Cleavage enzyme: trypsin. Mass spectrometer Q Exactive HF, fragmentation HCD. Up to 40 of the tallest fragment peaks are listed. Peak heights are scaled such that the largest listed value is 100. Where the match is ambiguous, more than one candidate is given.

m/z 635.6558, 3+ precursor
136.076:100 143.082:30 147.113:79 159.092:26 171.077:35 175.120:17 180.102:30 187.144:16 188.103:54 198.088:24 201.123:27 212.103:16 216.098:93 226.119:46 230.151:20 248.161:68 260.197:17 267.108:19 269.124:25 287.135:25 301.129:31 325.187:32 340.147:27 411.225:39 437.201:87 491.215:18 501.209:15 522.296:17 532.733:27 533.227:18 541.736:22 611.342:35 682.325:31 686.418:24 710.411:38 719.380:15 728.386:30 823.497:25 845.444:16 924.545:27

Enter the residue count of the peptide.
17 residues.

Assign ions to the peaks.
147.113 y1 +K, 248.161 y2 +T, 411.225 y3 +Y, 611.342 y5 +SL, 710.411 y6 +V, 823.497 y7 +L, 924.545 y8 +T, 728.386 y13^2+, 845.444 y15^2+ +AY, 216.098 b2 +NT, 287.135 b3 +A, 491.215 b9^2+, 541.736 b10^2+ +T, 230.151 y2-H2O, 522.296 y9-H2O^2+, 719.380 y13-H2O^2+, 198.088 b2-H2O, 269.124 b3-H2O, 532.733 b10-H2O^2+, 533.227 b10-NH3^2+, 682.325 b13-H2O^2+, 188.103 a2, 201.123 int SL, 267.108 int HE, 301.129 int YH, 501.209 int AYHE, 136.076 imm Y

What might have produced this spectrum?
NTAYHEAGHTLVSLYTK
Probability correct: 99%
Lower-ranked matches: -

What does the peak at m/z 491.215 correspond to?
The m/z 491.215 peak is b9^2+, meaning the first 9 residues (NTAYHEAGH), charge 2+.